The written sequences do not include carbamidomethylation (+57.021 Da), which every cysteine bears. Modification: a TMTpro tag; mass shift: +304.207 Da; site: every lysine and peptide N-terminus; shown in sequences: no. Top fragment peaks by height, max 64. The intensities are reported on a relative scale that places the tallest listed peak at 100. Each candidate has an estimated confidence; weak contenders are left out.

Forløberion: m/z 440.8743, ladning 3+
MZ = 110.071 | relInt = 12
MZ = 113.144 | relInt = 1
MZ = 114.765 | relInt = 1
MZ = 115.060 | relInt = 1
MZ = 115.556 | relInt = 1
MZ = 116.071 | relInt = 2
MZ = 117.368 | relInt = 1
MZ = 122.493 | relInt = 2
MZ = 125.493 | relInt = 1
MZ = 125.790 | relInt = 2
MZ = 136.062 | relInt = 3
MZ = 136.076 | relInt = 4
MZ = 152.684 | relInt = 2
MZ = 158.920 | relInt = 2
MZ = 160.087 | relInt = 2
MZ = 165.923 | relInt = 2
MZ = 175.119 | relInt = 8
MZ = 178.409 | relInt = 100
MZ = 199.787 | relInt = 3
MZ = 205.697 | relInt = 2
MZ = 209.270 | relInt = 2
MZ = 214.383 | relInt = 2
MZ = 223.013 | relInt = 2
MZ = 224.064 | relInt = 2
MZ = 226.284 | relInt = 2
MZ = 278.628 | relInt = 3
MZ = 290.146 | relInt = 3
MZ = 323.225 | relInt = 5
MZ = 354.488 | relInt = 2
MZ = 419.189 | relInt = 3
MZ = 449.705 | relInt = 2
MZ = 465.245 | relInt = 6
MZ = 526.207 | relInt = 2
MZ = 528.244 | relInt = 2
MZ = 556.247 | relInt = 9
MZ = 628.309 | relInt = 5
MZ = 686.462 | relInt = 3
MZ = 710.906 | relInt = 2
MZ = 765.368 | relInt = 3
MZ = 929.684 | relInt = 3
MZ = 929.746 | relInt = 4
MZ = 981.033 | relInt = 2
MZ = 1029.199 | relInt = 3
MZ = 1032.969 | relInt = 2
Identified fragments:
175.119 y_1
290.146 y_2
419.189 y_3
556.247 y_4
278.628 y_4^2
465.245 b_1
628.309 b_2
765.368 b_3
110.071 immonium H
136.076 immonium Y
Matches: {"CYHHEDR": "99%"}
Modifications: only the fixed ones | Precursor mass error: +0.7 ppm | Cleavages seen: 6 of 6 | Order not shown by the fragments: none

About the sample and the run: This one is from Homo sapiens. Cleavage enzyme: trypsin. Measured on Orbitrap Fusion Lumos (HCD).